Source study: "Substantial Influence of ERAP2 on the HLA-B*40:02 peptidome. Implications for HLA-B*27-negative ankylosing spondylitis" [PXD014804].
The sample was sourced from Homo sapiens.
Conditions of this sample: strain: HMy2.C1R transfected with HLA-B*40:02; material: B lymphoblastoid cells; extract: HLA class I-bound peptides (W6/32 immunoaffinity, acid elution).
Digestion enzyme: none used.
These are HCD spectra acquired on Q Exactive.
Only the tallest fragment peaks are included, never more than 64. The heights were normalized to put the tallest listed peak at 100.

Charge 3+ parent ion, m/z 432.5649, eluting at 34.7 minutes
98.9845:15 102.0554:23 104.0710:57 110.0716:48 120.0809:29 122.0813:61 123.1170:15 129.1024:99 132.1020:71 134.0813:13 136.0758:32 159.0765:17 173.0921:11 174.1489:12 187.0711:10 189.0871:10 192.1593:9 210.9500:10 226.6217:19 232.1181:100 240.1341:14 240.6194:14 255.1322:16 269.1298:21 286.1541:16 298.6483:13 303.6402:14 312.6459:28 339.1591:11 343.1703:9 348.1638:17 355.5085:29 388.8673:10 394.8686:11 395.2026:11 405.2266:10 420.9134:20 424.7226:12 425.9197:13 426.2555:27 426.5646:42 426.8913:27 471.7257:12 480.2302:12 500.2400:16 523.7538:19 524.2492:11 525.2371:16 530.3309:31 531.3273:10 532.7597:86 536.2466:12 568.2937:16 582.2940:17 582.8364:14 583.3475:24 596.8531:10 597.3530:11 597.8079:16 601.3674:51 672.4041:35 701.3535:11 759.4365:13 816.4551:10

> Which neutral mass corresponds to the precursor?
By the relation M = (m/z − 1.00728) × 3, M is 1294.673 Da.

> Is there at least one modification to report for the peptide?
No.

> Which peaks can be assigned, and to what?
y1 = 132.1020; y4 = 530.3309; y5 = 601.3674; y6 = 672.4041; y7 = 759.4365; y8 = 816.4551; b2 = 187.0711; b3 = 343.1703; b4 = 480.2302; b4²⁺ = 240.6194; b5²⁺ = 269.1298; b6²⁺ = 312.6459; b7²⁺ = 348.1638; b6-H2O²⁺ = 303.6402; b7-H2O²⁺ = 339.1591; a2 = 159.0765; p-H2O³⁺ = 426.5646; p-NH3³⁺ = 426.8913; imm(E) = 102.0554; imm(H) = 110.0716

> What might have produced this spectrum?
GERHGSAAERLL
How sure: 0.99